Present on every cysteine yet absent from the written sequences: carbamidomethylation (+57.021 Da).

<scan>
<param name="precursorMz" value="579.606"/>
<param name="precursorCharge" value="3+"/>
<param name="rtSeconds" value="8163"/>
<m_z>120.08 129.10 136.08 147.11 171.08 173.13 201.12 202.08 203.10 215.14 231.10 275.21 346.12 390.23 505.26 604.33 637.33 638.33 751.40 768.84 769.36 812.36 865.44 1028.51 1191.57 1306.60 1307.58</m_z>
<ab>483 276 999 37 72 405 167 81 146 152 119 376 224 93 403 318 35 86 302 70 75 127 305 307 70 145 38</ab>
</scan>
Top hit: LSTEDYYNFVDDKK (confident)
Modifications: none
Calculated monoisotopic mass: 1735.7941 Da
Cleavages seen: 12 of 13
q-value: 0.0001
Protein: Nucleoprotein/polynucleotide-associated enzyme (PP_1658, Q88MB6)
Observed mass: 1735.796 Da
Stretches of unproven order: T3-E4
Ion assignments: 120.08 immonium F; 129.10 y1-H2O; 136.08 immonium Y; 147.11 y1; 173.13 a2; 201.12 b2; 203.10 TE-CO internal; 231.10 TE internal; 275.21 y2; 346.12 TED internal; 390.23 y3; 505.26 y4; 604.33 y5; 751.40 y6; 768.84 y12^2; 812.36 y13^2; 865.44 y7; 1028.51 y8; 1191.57 y9; 1306.60 y10

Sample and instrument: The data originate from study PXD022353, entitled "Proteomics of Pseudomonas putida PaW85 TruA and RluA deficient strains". organism=Pseudomonas putida KT2440. The digest was prepared with trypsin. MS used: LTQ Orbitrap XL.